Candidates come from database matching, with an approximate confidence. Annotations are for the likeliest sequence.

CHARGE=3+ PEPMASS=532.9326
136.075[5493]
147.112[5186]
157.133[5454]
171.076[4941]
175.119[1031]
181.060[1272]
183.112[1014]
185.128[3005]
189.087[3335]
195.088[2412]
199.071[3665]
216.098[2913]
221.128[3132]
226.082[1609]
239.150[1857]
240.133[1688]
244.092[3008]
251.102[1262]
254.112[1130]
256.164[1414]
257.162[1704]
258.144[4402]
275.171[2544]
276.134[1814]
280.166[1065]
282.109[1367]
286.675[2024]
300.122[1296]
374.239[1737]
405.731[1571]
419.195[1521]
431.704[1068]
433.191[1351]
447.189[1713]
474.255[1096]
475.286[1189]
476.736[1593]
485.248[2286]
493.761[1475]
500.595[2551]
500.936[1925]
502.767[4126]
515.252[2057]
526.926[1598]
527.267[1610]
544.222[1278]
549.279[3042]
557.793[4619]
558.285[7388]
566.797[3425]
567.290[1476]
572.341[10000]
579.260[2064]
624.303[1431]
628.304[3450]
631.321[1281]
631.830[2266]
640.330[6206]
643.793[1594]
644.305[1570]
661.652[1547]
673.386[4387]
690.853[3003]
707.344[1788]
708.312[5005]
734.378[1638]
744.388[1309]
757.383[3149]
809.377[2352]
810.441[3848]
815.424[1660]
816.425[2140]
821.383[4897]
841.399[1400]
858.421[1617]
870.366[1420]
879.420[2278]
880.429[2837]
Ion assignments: 147.112 -> y(1) +K; 275.171 -> y(2) +Q; 374.239 -> y(3) +V; 475.286 -> y(4) +T; 572.341 -> y(5) +P; 286.675 -> y(5)(2+); 673.386 -> y(6) +T; 810.441 -> y(7) +H; 405.731 -> y(7)(2+); 474.255 -> y(8)(2+) +H; 502.767 -> y(9)(2+) +G; 566.797 -> y(10)(2+) +Q; 640.330 -> y(11)(2+) +F; 690.853 -> y(12)(2+) +T; 734.378 -> y(13)(2+) +S; 257.162 -> y(2)-18; 258.144 -> y(2)-17; 493.761 -> y(9)-18(2+); 557.793 -> y(10)-18(2+); 558.285 -> y(10)-17(2+); 631.321 -> y(11)-18(2+); 199.071 -> b(2)-18; 300.122 -> b(3)-18; 447.189 -> b(4)-18; 189.087 -> a(2); 526.926 -> prec-18(3+); 195.088 -> internal GH; 276.134 -> internal FQ; 433.191 -> internal GHHT
Peptide matches:
1) ESTFQGHHTPTVQK (almost certain)
PTMs: none
Intensity explained: 45%
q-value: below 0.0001
Organism: Zalophus californianus
Neutral mass: 1595.776 Da
Order not fixed by the main ion series: none

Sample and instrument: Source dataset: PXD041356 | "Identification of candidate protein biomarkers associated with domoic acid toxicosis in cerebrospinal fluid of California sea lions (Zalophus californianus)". Species sampled: Zalophus californianus. Sample details: material: cerebrospinal fluid; setting: stranded animals in rehabilitation, collected post-mortem. Proteins were subjected to digestion with trypsin. Instrument for these spectra: Orbitrap Fusion Lumos.